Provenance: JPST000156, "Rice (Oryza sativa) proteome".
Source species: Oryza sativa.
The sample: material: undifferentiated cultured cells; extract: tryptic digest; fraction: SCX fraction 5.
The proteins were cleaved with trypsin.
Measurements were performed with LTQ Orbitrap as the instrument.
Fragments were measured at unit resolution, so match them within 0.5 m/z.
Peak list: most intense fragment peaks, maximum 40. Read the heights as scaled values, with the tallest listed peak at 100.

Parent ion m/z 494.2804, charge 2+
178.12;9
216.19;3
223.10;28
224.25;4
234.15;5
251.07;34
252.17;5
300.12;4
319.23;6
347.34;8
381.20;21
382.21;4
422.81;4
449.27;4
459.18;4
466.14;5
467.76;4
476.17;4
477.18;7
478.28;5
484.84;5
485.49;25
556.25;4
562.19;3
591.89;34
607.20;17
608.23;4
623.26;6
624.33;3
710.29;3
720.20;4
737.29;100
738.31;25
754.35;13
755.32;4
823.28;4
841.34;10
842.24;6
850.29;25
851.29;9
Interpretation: HINLEFSK 0.99
Intensity explained: 73% | Backbone bonds with an ion: 6 of 7 | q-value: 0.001 | Precursor neutral mass: 986.546 Da | Order not shown by the fragments: L4-E5
Ions assigned:
178.12;9 "?"
216.19;3 "?"
223.10;28 "a2"
224.25;4 "?"
234.15;5 "y2"
251.07;34 "b2"
252.17;5 "?"
300.12;4 "?"
319.23;6 "?"
347.34;8 "?"
381.20;21 "y3"
382.21;4 "y3 iso1"
422.81;4 "?"
449.27;4 "?"
459.18;4 "?"
466.14;5 "?"
467.76;4 "?"
476.17;4 "?"
477.18;7 "?"
478.28;5 "?"
484.84;5 "?"
485.49;25 "p-H2O 2+"
556.25;4 "?"
562.19;3 "?"
591.89;34 "?"
607.20;17 "b5"
608.23;4 "b5 iso1"
623.26;6 "y5"
624.33;3 "y5 iso1"
710.29;3 "?"
720.20;4 "y6-NH3"
737.29;100 "y6"
738.31;25 "y6 iso1"
754.35;13 "b6"
755.32;4 "b6 iso1"
823.28;4 "b7-H2O"
841.34;10 "b7"
842.24;6 "b7 iso1"
850.29;25 "y7"
851.29;9 "y7 iso1"